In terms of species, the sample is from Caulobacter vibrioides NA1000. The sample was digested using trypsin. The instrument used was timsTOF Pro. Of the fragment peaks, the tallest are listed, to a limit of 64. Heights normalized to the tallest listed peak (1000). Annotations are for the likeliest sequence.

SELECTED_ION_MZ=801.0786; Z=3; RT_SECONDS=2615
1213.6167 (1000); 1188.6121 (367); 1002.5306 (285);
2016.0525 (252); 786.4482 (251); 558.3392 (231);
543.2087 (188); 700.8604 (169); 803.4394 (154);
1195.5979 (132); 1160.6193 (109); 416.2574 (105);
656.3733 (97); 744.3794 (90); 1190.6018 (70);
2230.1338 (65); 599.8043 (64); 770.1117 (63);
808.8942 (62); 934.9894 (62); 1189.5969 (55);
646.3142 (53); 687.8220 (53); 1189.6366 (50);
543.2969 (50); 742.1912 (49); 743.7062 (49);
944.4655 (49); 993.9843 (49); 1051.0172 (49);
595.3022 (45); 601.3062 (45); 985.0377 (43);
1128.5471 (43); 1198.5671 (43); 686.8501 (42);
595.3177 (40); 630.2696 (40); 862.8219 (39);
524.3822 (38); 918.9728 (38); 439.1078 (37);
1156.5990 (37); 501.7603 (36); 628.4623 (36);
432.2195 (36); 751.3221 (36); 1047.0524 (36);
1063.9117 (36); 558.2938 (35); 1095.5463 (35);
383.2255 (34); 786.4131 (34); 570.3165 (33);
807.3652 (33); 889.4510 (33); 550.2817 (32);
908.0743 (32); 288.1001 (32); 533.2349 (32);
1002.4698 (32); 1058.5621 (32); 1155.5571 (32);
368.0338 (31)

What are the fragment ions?
416.2574 y3; 558.3392 y5; 786.4482 y7; 1213.6167 y11; 934.9894 y16²⁺; 2016.0525 y17; 2230.1338 y19; 533.2349 b5; 646.3142 b6; 889.4510 b8; 1002.5306 b9; 501.7603 b9²⁺; 1188.6121 b10; 686.8501 b12²⁺; 550.2817 y10-NH3²⁺; 1195.5979 y11-H2O

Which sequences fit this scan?
GNDVFLKDIWPSNEDIAALQR
ID confidence: 99%

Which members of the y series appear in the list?
y3, y5, y7, y11, y16, y17 and y19.

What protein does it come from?
Aconitate hydratase (acnA, A0A0H3CE29), residues 580 to 600.